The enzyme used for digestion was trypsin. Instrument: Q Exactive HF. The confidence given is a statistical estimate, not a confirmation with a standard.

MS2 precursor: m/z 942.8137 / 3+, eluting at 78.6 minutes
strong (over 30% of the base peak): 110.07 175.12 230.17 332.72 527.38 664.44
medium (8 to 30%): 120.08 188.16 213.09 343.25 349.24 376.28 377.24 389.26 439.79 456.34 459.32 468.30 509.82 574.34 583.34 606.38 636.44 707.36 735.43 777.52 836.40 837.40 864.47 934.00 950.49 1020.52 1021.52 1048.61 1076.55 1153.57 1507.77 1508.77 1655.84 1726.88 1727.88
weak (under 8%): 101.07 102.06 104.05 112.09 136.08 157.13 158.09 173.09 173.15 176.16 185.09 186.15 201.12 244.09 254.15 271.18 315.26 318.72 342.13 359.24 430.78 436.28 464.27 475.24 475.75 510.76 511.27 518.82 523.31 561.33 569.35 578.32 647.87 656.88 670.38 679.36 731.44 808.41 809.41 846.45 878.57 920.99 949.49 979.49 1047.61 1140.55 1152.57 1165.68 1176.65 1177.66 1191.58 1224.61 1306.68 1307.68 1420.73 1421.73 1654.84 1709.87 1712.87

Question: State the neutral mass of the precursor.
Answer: The value is 2825.419 Da, the product of (m/z − 1.00728) and 3.

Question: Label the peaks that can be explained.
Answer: 101.07 (immonium Q) | 102.06 (immonium E) | 104.05 (immonium M) | 110.07 (immonium H) | 120.08 (immonium F) | 230.17 (tag ion) | 315.26 (a1) | 332.72 (b4 2+) | 342.13 (internal PDE) | 343.25 (b1) | 376.28 (y1) | 389.26 (b5 2+) | 430.78 (b6-H2O 2+) | 439.79 (b6 2+) | 456.34 (b2) | 459.32 (y2-CH4SO) | 468.30 (b7 2+) | 509.82 (b8-H2O 2+) | 518.82 (b8 2+) | 523.31 (y2) | 527.38 (b3) | 574.34 (b9-H2O 2+) | 583.34 (b9 2+) | 606.38 (y3-CH4SO) | 636.44 (a4) | 647.87 (b10-H2O 2+) | 656.88 (b10 2+) | 664.44 (b4) | 670.38 (y3) | 735.43 (y4-CH4SO) | 777.52 (b5) | 864.47 (y5-CH4SO) | 878.57 (b6) | 979.49 (y6-CH4SO) | 1076.55 (y7-CH4SO) | 1140.55 (y7) | 1152.57 (b18 2+) | 1165.68 (b9) | 1191.58 (y8-CH4SO)

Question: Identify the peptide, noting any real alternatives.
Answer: [TMT6plex]-ILAHLTGTEFMQDPDEEFM[Oxidation]K[TMT6plex]
Assignment confidence: confident
Another precursor seems to contribute: [TMT6plex]-FSNEEIAMATVTALR/2 at m/z 941.50, with 175.12 (y1) | 359.24 (y3) | 464.27 (b2) | 578.32 (b3) | 707.36 (b4) | 731.44 (y7) | 836.40 (b5) | 949.49 (b6) | 1020.52 (b7)